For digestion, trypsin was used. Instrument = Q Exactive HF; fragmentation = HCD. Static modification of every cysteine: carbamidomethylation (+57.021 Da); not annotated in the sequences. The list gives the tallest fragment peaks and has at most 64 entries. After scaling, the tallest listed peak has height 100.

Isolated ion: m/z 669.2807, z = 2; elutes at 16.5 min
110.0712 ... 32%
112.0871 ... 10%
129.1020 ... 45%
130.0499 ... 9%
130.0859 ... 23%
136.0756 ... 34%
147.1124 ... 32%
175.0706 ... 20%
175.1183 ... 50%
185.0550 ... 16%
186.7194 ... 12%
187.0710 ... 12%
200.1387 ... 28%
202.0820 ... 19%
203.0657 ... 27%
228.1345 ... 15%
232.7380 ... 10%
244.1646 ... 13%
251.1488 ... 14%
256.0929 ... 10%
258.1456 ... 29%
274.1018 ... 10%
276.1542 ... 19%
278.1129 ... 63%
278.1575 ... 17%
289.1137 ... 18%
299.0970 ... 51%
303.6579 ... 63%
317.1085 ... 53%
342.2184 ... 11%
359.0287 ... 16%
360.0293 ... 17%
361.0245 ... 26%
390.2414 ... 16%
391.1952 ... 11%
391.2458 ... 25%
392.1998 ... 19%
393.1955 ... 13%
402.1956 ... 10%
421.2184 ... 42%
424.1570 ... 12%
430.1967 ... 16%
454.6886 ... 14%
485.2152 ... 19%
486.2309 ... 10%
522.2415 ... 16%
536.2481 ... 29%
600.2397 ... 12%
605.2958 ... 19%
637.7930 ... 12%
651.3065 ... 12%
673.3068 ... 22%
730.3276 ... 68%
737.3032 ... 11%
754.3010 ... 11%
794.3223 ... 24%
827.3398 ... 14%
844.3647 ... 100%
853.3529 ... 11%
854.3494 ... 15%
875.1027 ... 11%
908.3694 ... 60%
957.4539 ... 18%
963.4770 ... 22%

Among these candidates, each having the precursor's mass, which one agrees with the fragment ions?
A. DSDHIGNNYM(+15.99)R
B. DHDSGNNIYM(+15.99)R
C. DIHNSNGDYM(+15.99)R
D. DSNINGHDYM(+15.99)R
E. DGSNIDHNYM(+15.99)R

Result: D, DSNINGHDYM(+15.99)R. A count of matched b and y ions gives 4 for A, 3 for B, 4 for C, 11 for D and 3 for E.

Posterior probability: 99%
Annotated peaks: imm. H 110.0712, imm. R-NH3 112.0871, imm. Y 136.0756, a2 175.0706, y1 175.1183, b2-H2O 185.0550, b2 203.0657, a3 289.1137, b3-H2O 299.0970, b3 317.1085, a4 402.1956, y3-CH4SO 421.2184, int(NGHD) 424.1570, b4 430.1967, y7²⁺ 454.6886, y3 485.2152, y4-CH4SO 536.2481, y4 600.2397, y5-CH4SO 673.3068, y6-CH4SO 730.3276, y5 737.3032, y6 794.3223, y7-CH4SO 844.3647, b8 853.3529, y7 908.3694, y8-CH4SO 957.4539